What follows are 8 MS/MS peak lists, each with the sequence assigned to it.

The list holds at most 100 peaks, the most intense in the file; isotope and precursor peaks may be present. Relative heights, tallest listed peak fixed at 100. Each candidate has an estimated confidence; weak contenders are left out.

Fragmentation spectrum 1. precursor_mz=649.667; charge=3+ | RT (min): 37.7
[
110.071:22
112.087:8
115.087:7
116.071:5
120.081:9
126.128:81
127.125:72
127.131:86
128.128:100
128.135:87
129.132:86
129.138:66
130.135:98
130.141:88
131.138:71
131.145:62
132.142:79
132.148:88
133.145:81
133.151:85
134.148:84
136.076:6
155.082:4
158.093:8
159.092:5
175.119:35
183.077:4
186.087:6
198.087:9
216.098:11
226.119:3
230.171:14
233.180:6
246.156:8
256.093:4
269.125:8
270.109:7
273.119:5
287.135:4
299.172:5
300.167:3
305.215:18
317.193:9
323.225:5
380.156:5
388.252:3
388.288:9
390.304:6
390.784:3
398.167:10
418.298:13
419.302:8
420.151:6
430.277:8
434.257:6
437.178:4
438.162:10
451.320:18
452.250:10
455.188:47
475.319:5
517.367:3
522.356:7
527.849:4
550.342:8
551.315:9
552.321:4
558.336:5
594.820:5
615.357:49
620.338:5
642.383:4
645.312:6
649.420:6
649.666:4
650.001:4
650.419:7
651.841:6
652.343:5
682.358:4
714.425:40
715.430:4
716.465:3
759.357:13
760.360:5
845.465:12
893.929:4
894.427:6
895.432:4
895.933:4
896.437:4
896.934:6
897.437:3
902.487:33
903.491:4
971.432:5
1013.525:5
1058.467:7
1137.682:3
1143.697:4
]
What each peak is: reporter = 128.128 | reporter = 130.135 | reporter = 130.141 | reporter = 132.148 | reporter = 128.135 | reporter = 129.132 | reporter = 127.131 | reporter = 133.151 | reporter = 134.148 | reporter = 133.145 | reporter = 126.128 | reporter = 132.142 | reporter = 127.125 | reporter = 131.138 | reporter = 129.138 | reporter = 131.145 | y1 = 175.119 | whole tag = 305.215 | y6 = 759.357 | imm. R-NH3 = 112.087 | y1-NH3 = 158.093 | y9 = 1058.467 | b1 = 434.257 | b8++ = 651.841 | y5 = 645.312 | y8 = 971.432 | b8++ isotope = 652.343 | imm. W = 159.092 | b7++ = 594.820 | y6 isotope = 760.360 | b2 = 620.338 | prec+++ isotope = 650.001 | prec+++ = 649.666
Likeliest peptide: [+304.2071]-EWLRSPDNPMNQR
Posterior probability: 90%
Matched intensity: 72%
Observed mass: 1945.979 Da

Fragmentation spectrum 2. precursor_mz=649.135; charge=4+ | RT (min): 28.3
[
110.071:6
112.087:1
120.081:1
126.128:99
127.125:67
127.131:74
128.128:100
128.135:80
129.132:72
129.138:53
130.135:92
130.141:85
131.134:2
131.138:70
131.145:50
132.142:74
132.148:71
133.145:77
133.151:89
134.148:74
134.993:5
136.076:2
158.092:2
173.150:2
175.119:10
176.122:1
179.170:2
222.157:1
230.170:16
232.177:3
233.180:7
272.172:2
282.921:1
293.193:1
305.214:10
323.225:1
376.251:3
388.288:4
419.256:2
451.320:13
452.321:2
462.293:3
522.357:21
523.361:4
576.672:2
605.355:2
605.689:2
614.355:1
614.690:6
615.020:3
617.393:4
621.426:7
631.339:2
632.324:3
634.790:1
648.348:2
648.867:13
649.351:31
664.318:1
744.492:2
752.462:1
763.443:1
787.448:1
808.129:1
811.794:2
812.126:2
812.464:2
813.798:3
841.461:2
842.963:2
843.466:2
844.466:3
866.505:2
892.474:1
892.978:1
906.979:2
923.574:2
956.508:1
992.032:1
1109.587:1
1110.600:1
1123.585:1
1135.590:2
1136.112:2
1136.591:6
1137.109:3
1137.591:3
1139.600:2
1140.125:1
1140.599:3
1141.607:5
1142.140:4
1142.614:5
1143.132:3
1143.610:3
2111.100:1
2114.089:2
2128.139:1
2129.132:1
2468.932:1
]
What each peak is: reporter = 128.128 | reporter = 126.128 | reporter = 130.135 | reporter = 133.151 | reporter = 130.141 | reporter = 128.135 | reporter = 133.145 | reporter = 127.131 | reporter = 134.148 | reporter = 132.142 | reporter = 129.132 | reporter = 132.148 | reporter = 131.138 | reporter = 127.125 | reporter = 129.138 | reporter = 131.145 | y2 = 522.357 | y1 = 451.320 | whole tag = 305.214 | y3 = 621.426 | b8+++ = 614.690 | y2 isotope = 523.361 | b3++ = 462.293 | b1 = 376.251 | b8+++ isotope = 615.020 | y5 = 866.505 | b3 = 923.574 | b7+++ = 576.672 | reporter = 131.134 | y1 isotope = 452.321 | y4 = 752.462 | y7 = 1109.587
Likeliest peptide: [+304.2071]-AK[+304.2071]DK[+304.2071]ENENMVAK[+304.2071]
Posterior probability: 99%
Matched intensity: 86%
Observed mass: 2592.511 Da

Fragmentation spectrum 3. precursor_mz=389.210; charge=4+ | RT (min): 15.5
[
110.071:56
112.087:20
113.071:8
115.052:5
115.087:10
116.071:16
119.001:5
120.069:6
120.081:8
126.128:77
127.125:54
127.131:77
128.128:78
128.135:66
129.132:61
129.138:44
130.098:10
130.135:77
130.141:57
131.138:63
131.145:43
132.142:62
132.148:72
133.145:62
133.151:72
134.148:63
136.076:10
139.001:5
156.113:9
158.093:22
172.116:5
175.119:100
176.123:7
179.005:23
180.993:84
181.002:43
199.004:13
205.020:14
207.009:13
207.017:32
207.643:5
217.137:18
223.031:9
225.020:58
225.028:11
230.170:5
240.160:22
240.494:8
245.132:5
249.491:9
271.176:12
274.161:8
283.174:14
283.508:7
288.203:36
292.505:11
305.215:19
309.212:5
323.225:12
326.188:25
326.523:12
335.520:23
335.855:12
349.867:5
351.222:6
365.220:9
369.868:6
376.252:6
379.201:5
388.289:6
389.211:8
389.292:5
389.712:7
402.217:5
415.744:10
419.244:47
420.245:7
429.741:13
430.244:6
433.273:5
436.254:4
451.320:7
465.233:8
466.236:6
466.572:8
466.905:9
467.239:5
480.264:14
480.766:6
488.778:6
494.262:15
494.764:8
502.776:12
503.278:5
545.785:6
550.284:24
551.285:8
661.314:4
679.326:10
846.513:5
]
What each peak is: y1 = 175.119 | reporter = 128.128 | reporter = 130.135 | reporter = 127.131 | reporter = 126.128 | reporter = 133.151 | reporter = 132.148 | reporter = 128.135 | reporter = 134.148 | reporter = 131.138 | reporter = 133.145 | reporter = 132.142 | reporter = 129.132 | reporter = 130.141 | reporter = 127.125 | y3 = 419.244 | reporter = 129.138 | reporter = 131.145 | y2 = 288.203 | y4 = 550.284 | b5+++ = 335.520 | y1-NH3 = 158.093 | imm. R-NH3 = 112.087 | whole tag = 305.215 | b5-NH3++ = 494.262 | b4-NH3++ = 429.741 | y2-NH3 = 271.176 | b5++ = 502.776 | b5+++ isotope = 335.855 | b4+++ = 292.505 | y5 = 679.326 | b3-NH3++ = 365.220 | b3+++ = 249.491 | b5-NH3++ isotope = 494.764 | y4 isotope = 551.285 | prec++++ = 389.211 | y3 isotope = 420.245 | y1 isotope = 176.123 | b4-NH3++ isotope = 430.244 | b6+++ = 379.201 | y3-NH3 = 402.217 | b5++ isotope = 503.278 | b2++ = 309.212 | y5-H2O = 661.314
Likeliest peptide: [+304.2071]-RREEEMMIR
Posterior probability: 99%
Matched intensity: 67%
Observed mass: 1552.811 Da

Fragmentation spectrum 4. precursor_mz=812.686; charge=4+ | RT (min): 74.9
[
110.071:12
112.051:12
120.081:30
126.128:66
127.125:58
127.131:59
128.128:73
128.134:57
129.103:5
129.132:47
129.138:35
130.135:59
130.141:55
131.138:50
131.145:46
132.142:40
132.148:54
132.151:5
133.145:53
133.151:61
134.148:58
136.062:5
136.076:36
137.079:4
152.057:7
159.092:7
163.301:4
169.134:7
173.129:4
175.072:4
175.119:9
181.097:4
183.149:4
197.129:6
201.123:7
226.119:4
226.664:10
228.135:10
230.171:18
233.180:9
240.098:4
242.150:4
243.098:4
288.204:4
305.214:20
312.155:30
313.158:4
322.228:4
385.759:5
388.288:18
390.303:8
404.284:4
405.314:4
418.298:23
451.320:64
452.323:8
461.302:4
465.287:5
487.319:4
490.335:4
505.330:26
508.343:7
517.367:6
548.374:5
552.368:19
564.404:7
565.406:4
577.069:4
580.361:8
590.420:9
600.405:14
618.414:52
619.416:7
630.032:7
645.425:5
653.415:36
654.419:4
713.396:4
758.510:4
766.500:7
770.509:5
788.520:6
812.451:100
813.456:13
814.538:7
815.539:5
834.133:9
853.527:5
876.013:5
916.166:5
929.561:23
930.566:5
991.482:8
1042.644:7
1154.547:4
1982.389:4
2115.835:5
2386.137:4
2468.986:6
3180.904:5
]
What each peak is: reporter = 128.128 | reporter = 126.128 | y1 = 451.320 | reporter = 133.151 | reporter = 127.131 | reporter = 130.135 | reporter = 127.125 | reporter = 134.148 | reporter = 128.134 | reporter = 130.141 | reporter = 132.148 | reporter = 133.145 | b3 = 618.414 | reporter = 131.138 | reporter = 129.132 | reporter = 131.145 | reporter = 132.142 | y3 = 653.415 | reporter = 129.138 | int. PVD = 312.155 | b2 = 505.330 | b1 = 418.298 | b6 = 929.561 | whole tag = 305.214 | y2 = 552.368 | b3-H2O = 600.405 | a3 = 590.420 | a1 = 390.303 | y1 isotope = 452.323 | b3 isotope = 619.416 | b7 = 1042.644 | y4 = 766.500 | b5 = 814.538 | y5 = 853.527 | reporter = 132.151 | b6 isotope = 930.566 | b5 isotope = 815.539 | b2-H2O = 487.319 | y3 isotope = 654.419 | int. PVD isotope = 313.158
Likeliest peptide: [+304.2071]-ISIPVDISDSDM[+15.9949]M[+15.9949]LNIINSSITTK[+304.2071]
Posterior probability: 90%
Matched intensity: 71%
Observed mass: 3246.715 Da

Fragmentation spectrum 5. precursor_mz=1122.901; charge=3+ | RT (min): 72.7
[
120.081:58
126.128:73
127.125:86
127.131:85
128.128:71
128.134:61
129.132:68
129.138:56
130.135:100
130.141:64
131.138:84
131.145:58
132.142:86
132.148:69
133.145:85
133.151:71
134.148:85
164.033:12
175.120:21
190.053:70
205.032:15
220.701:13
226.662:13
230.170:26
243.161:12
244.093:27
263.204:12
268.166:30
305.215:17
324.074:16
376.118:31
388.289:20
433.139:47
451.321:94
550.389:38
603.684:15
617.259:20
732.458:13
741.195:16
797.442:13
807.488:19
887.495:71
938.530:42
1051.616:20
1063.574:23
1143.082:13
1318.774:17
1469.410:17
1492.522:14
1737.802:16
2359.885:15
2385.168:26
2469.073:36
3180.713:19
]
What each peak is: reporter = 130.135 | y1 = 451.321 | reporter = 132.142 | reporter = 127.125 | reporter = 134.148 | reporter = 133.145 | reporter = 127.131 | reporter = 131.138 | reporter = 126.128 | reporter = 133.151 | reporter = 128.128 | b1 = 190.053 | reporter = 132.148 | reporter = 129.132 | reporter = 130.141 | reporter = 128.134 | imm. F = 120.081 | reporter = 131.145 | reporter = 129.138 | b4 = 433.139 | y5 = 938.530 | y2 = 550.389 | b3 = 376.118 | int. PGL = 268.166 | int. EGG = 244.093 | y6 = 1051.616 | y4 = 807.488 | whole tag = 305.215 | y9 = 1318.774
Likeliest peptide: [+42.0106]-M[+15.9949]EGGFGSDFGGSGSGK[+304.2071]LDPGLIMEQVK[+304.2071]
Posterior probability: 90%
Matched intensity: 78%
Observed mass: 3365.681 Da

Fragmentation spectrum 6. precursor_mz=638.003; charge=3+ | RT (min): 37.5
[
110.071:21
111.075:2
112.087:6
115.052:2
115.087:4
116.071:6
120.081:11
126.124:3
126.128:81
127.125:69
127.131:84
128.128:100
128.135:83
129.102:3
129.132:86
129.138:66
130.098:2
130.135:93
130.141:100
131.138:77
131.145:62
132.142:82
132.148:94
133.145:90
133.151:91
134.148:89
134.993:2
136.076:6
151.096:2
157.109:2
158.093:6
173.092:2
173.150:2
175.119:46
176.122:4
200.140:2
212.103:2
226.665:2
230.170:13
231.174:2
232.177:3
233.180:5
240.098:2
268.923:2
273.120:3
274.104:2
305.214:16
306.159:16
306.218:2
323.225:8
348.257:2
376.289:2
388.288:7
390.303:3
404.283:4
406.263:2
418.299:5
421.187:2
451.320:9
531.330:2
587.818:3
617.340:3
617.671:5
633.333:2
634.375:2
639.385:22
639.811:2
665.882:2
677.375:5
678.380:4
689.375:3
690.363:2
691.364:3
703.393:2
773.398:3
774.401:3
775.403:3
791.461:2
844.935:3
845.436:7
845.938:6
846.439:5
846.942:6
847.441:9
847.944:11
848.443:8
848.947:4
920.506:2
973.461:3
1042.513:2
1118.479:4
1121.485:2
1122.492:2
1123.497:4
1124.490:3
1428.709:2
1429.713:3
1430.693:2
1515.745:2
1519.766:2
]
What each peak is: reporter = 128.128 | reporter = 130.141 | reporter = 132.148 | reporter = 130.135 | reporter = 133.151 | reporter = 133.145 | reporter = 134.148 | reporter = 129.132 | reporter = 127.131 | reporter = 128.135 | reporter = 132.142 | reporter = 126.128 | reporter = 131.138 | reporter = 127.125 | reporter = 129.138 | reporter = 131.145 | y1 = 175.119 | whole tag = 305.214 | y1-NH3 = 158.093 | imm. R-NH3 = 112.087 | b4 = 677.375 | b1 = 404.283 | b4 isotope = 678.380 | y1 isotope = 176.122 | y2-NH3 = 273.120 | y7-CH4SO = 773.398 | reporter = 126.124 | y6 = 690.363 | whole tag isotope = 306.218 | a1 = 376.289 | y3 = 421.187 | y5 = 633.333 | y1-H2O = 157.109
Likeliest peptide: [+304.2071]-VGSEIERM[+15.9949]GLVMDR
Posterior probability: 99%
Matched intensity: 83%
Observed mass: 1910.987 Da

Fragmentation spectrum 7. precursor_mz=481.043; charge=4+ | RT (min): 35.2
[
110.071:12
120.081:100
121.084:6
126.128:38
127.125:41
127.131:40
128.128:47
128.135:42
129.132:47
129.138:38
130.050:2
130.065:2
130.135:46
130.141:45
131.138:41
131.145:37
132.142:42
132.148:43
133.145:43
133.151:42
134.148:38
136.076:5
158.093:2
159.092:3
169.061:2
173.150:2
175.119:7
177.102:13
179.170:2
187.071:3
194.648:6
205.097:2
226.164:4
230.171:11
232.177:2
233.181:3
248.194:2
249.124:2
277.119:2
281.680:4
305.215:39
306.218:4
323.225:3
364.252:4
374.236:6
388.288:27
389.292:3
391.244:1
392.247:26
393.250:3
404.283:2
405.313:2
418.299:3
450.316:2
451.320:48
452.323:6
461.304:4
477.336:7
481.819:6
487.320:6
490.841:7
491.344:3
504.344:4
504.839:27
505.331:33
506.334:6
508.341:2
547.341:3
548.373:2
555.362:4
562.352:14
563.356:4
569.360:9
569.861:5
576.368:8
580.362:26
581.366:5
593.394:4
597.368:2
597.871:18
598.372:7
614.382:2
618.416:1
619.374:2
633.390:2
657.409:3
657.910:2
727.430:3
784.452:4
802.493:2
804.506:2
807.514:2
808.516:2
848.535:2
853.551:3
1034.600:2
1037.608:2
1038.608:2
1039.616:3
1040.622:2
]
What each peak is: imm. F = 120.081 | y1 = 451.320 | reporter = 129.132 | reporter = 128.128 | reporter = 130.135 | reporter = 130.141 | reporter = 132.148 | reporter = 133.145 | reporter = 132.142 | reporter = 128.135 | reporter = 133.151 | reporter = 131.138 | reporter = 127.125 | reporter = 127.131 | whole tag = 305.215 | reporter = 134.148 | reporter = 126.128 | reporter = 129.138 | reporter = 131.145 | b2 = 505.331 | b4++ = 504.839 | y2 = 580.362 | b1 = 392.247 | b6++ = 597.871 | y2-H2O = 562.352 | int. GF-CO = 177.102 | b5++ = 569.360 | b3 = 576.368 | b6++ isotope = 598.372 | a2 = 477.336 | imm. F isotope = 121.084 | y1 isotope = 452.323 | b2-H2O = 487.320 | b2 isotope = 506.334 | y2 isotope = 581.366 | b5++ isotope = 569.861 | y2-H2O++ = 281.680 | y1++ = 226.164 | whole tag isotope = 306.218 | y4 = 784.452 | a1 = 364.252 | y2-H2O isotope = 563.356 | int. AK[+304.2071] = 504.344 | y3 = 727.430 | b1 isotope = 393.250 | int. EG = 187.071 | int. FE-CO = 249.124 | int. GF = 205.097 | int. K[+304.2071]EG = 619.374 | int. EG-H2O = 169.061 | a3 = 548.373 | int. AK[+304.2071]E = 633.390 | int. FE = 277.119
Likeliest peptide: [+304.2071]-SIAK[+304.2071]EGFEK[+304.2071]
Posterior probability: 99%
Matched intensity: 87%
Observed mass: 1920.143 Da

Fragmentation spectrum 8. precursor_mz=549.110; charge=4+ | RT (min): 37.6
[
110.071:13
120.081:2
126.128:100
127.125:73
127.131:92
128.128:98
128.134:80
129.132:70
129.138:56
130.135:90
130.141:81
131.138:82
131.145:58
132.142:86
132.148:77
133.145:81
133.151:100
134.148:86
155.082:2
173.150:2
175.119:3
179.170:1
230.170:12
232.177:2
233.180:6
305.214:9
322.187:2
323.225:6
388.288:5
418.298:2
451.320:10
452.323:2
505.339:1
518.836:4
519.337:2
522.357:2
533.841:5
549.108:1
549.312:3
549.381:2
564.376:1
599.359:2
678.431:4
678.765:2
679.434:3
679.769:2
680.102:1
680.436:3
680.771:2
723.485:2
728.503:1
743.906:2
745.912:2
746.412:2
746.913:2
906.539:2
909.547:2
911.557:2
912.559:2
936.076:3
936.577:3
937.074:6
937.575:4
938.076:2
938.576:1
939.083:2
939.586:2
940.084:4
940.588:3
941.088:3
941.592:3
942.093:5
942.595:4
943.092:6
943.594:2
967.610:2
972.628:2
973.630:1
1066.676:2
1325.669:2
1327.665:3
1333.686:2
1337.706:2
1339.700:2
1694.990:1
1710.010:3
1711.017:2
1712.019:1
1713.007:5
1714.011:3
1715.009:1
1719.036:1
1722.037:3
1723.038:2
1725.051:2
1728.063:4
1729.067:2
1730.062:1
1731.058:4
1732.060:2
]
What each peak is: reporter = 126.128 | reporter = 133.151 | reporter = 128.128 | reporter = 127.131 | reporter = 130.135 | reporter = 134.148 | reporter = 132.142 | reporter = 131.138 | reporter = 130.141 | reporter = 133.145 | reporter = 128.134 | reporter = 132.148 | reporter = 127.125 | reporter = 129.132 | reporter = 131.145 | reporter = 129.138 | y1 = 451.320 | whole tag = 305.214 | b4++ = 533.841 | y6++ = 678.431 | b4 = 1066.676 | y1 isotope = 452.323 | b5++ = 599.359 | prec++++ = 549.108 | y4++ = 564.376
Likeliest peptide: [+304.2071]-K[+304.2071]TLDMIK[+304.2071]K[+304.2071]
Posterior probability: 90%
Matched intensity: 87%
Observed mass: 2192.411 Da

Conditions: Organism of origin: Homo sapiens. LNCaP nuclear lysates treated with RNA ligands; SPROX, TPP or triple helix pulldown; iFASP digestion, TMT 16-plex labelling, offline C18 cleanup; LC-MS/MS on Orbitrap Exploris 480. The proteins underwent trypsin digestion. The instrument was Orbitrap Exploris 480, and the fragmentation method was HCD.